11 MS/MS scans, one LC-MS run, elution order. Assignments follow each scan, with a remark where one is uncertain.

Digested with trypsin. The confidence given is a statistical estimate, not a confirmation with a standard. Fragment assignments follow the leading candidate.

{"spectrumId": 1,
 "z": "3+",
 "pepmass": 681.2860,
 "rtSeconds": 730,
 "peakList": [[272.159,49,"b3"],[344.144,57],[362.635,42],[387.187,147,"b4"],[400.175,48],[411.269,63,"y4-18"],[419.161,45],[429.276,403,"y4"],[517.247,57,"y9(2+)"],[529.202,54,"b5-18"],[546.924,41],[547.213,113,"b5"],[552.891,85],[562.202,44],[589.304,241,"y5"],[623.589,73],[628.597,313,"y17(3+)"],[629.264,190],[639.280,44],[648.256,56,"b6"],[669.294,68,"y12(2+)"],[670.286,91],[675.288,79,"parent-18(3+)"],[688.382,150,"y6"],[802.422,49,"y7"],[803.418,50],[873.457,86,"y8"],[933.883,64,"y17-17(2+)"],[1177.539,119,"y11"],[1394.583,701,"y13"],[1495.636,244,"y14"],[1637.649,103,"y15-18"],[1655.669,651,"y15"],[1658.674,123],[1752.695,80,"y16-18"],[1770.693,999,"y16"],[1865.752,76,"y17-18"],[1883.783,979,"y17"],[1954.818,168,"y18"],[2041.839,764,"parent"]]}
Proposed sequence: SALDC[Carbamidomethyl]TGC[Carbamidomethyl]GSC[Carbamidomethyl]ANVC[Carbamidomethyl]PGKK
Match probability: 0.99
Alternatives: none in contention

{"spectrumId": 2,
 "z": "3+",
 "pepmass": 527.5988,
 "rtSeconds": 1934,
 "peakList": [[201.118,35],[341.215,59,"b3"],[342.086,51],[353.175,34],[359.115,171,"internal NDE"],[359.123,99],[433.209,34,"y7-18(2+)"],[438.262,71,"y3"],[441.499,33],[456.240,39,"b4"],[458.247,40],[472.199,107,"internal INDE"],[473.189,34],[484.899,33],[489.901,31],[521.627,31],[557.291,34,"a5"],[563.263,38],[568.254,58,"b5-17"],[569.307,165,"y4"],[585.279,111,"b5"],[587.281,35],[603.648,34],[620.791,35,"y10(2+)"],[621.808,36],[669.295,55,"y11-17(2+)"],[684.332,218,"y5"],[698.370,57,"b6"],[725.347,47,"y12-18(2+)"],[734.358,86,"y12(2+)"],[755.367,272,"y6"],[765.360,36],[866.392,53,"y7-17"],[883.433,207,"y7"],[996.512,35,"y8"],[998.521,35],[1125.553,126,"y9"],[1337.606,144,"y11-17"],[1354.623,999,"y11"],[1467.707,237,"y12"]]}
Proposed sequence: LINDELQADMYKK
Match probability: 0.99
Alternatives: none in contention

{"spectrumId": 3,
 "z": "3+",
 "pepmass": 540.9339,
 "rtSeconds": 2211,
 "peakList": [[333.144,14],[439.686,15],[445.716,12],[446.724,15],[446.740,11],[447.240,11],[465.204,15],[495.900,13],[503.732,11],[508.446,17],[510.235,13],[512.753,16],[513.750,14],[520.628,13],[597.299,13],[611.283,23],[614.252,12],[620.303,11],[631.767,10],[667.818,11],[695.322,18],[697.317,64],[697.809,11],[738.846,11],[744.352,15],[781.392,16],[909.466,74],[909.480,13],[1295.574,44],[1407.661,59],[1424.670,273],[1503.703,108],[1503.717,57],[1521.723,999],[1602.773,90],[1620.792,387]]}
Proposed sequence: unassigned

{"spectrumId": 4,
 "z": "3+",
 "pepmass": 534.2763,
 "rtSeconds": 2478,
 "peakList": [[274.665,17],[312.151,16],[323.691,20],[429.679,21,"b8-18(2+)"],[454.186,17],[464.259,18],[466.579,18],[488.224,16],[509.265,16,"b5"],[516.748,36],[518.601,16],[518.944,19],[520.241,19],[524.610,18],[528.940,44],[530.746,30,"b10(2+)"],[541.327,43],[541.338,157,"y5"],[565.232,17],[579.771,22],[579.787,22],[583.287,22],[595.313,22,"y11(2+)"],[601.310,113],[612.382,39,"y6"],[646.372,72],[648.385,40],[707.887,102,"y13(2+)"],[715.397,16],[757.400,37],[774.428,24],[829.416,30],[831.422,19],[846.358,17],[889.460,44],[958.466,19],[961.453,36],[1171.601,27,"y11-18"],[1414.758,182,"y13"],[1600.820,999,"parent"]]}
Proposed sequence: GEPKPELSLAPVAVR with a calcium ion in place of two protons (+37.947 Da); the site is not settled
Match probability: 0.40
Alternatives: none in contention

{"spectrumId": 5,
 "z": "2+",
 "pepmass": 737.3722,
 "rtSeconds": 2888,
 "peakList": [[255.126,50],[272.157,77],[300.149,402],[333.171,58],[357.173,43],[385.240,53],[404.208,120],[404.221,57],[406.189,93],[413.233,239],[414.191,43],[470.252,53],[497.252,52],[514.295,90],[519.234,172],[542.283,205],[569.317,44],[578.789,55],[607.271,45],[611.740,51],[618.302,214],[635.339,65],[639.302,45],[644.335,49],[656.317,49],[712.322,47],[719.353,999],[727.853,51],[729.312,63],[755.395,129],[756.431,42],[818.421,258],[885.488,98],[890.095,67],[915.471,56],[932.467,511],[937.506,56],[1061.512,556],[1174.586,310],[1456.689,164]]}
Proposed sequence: not identified

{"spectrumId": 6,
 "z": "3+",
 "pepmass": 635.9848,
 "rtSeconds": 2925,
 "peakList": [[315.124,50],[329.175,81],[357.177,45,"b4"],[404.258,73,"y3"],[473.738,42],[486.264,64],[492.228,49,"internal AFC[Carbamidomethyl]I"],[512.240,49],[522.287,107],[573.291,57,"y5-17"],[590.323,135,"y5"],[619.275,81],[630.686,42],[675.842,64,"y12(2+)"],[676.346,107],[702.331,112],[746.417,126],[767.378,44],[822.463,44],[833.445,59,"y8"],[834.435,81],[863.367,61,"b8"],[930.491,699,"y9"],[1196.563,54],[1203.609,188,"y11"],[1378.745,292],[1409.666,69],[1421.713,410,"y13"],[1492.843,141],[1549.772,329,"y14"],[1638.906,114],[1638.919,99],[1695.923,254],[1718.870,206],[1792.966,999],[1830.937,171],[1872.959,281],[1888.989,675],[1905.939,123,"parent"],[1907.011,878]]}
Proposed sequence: GEGLQAFC[Carbamidomethyl]IPGSVADTRK
Match probability: 0.99
Alternatives: none in contention

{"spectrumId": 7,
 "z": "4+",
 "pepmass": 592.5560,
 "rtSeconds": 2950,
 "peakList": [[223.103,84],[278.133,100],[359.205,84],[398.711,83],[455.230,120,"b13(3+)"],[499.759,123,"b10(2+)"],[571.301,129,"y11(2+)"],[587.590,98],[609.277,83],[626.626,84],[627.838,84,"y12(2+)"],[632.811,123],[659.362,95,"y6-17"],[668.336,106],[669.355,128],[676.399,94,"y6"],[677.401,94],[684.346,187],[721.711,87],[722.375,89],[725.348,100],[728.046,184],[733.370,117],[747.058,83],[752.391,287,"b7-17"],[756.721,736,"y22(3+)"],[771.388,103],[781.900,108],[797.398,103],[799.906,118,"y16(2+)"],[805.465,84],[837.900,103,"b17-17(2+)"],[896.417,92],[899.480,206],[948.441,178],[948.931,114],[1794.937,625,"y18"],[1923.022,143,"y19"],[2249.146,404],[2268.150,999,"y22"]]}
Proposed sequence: VSEQ[Deamidated]KPVTAGDLHAEGAMTALLK
Match probability: 0.45
Alternatives: VSEQKPVTAGDLHAEGAMTALLK isolated at M+1 (prob. 0.30)
Either deamidation, or the instrument picked a heavier isotope.

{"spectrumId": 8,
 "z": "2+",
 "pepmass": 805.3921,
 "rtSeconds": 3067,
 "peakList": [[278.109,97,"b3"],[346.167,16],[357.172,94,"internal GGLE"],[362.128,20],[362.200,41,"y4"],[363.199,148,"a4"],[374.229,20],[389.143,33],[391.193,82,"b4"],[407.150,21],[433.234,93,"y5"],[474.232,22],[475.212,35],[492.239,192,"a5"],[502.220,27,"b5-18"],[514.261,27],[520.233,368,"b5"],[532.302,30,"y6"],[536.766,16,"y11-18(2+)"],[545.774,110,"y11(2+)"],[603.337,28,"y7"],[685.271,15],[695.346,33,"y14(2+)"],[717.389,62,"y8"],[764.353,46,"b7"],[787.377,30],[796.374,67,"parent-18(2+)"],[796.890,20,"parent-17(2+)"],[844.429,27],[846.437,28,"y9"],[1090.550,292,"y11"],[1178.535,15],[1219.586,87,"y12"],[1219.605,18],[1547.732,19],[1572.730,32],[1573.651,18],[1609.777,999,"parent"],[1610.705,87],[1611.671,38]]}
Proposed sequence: YGGLEPFQ[Deamidated]NAVAGTGK
Match probability: 0.95
Alternatives: none in contention

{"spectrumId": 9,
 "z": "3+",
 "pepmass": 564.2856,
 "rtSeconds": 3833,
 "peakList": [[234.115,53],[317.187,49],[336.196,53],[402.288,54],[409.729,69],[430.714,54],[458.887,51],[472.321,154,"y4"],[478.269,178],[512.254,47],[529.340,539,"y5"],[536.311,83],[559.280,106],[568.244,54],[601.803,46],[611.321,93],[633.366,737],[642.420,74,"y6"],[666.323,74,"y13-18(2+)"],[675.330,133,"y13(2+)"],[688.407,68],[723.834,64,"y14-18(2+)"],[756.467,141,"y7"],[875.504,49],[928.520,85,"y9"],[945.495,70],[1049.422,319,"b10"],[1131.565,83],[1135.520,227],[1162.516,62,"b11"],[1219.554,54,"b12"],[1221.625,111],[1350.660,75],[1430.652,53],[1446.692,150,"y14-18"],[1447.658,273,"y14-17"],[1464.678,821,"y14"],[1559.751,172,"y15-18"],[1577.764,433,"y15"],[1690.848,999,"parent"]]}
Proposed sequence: LLDEAQAGDNIGALLR, carrying a sodium ion in place of a proton (+21.982 Da) at an undetermined site
Match probability: 0.90
Alternatives: none in contention

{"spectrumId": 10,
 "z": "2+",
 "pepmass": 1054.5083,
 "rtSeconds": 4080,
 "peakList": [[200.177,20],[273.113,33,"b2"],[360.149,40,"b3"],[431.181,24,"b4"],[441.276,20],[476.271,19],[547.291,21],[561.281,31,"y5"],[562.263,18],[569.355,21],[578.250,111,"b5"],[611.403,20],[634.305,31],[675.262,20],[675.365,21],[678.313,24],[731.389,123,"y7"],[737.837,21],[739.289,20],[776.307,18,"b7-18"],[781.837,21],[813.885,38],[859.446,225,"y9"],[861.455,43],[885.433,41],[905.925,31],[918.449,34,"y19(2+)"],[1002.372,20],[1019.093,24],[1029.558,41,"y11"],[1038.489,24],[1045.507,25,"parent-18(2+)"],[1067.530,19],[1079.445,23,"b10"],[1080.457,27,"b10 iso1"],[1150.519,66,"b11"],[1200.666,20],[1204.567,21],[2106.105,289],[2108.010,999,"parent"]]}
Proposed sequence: [Carbamidomethyl]-SQSAFSEDGLAVGAGLEDLGK
Match probability: 0.40
Alternatives: none in contention

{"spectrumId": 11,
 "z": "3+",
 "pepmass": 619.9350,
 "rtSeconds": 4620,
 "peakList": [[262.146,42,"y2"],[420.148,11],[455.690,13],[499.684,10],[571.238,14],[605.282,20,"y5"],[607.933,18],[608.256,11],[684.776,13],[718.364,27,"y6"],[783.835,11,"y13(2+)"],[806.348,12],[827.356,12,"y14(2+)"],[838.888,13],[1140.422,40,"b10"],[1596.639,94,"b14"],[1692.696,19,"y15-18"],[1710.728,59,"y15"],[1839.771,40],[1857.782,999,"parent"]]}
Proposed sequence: FGSTFFNVSDLDLDSR plus a potassium ion in place of a proton (+37.956 Da), site not determined
Match probability: 0.40
Alternatives: none in contention